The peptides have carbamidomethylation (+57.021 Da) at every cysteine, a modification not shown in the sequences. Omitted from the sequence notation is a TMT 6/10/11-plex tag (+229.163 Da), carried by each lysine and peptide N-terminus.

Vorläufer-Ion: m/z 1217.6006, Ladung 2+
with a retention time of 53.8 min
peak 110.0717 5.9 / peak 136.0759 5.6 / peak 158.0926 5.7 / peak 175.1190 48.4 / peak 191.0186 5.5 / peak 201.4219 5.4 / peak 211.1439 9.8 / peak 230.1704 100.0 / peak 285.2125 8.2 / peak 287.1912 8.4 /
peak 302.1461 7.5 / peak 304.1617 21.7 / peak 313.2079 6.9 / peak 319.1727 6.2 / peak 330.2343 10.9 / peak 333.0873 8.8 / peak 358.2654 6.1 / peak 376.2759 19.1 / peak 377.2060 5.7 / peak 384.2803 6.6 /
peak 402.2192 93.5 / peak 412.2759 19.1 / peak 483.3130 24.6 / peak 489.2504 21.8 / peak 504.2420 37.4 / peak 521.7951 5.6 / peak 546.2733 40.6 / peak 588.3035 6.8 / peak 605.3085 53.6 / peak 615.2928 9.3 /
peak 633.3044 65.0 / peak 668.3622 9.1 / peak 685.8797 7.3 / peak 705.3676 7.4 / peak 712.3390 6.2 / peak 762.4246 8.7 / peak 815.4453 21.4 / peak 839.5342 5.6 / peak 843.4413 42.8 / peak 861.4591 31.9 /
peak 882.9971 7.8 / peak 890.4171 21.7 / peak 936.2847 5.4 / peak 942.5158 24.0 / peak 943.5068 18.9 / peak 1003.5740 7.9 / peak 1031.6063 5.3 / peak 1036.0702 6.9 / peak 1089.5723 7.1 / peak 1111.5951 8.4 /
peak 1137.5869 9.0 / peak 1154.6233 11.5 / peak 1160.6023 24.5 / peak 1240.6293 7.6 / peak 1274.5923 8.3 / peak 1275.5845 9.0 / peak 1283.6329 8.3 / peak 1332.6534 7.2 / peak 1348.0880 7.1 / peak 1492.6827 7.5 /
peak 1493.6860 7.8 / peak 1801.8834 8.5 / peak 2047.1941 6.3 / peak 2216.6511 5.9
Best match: GDSGSPLVCGDAVEGVVTWGSR
Confidence: confident, 99%
Mods: only the fixed ones; Elemental formula: C100[13C]4H165N28[15N]O36S; Bonds covered: 14 of 21; Protein: Complement factor D (Cfd, P03953); Position in protein: 207-228; Species: Mus musculus; Order taken from the database: P6-L7, G10-D11, V13-E14, G15-V16, V17-W19, G20-S21
Ion assignments: 158.0926 is y1-NH3; 175.1190 is y1; 211.1439 is internal PL; 230.1704 is tag ion; 287.1912 is b1; 302.1461 is y3-NH3; 319.1727 is y3; 333.0873 is internal CGD; 402.2192 is b2; 489.2504 is b3; 546.2733 is b4; 605.3085 is a5; 615.2928 is b5-H2O; 633.3044 is b5; 705.3676 is y6; 815.4453 is a7; 843.4413 is b7; 861.4591 is y8; 942.5158 is b8; 1089.5723 is y10; 1160.6023 is y11; 1274.5923 is b11; 1275.5845 is b11 isotope; 1332.6534 is y13; 1492.6827 is y14; 1493.6860 is y14 isotope; 1801.8834 is y17

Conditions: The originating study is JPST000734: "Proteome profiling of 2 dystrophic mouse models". Taxonomy: Mus musculus. Conditions of this sample: strain: C57BL/6 background; material: tibialis anterior muscle; health: mixed: healthy and Duchenne muscular dystrophy models; time: 80 weeks of age; multiplexed genotypes: wild type, mdx, mdx52 (3 mice each); fraction: IEF fraction 10. The digest was prepared with trypsin. Instrument: Q Exactive; fragmentation: HCD.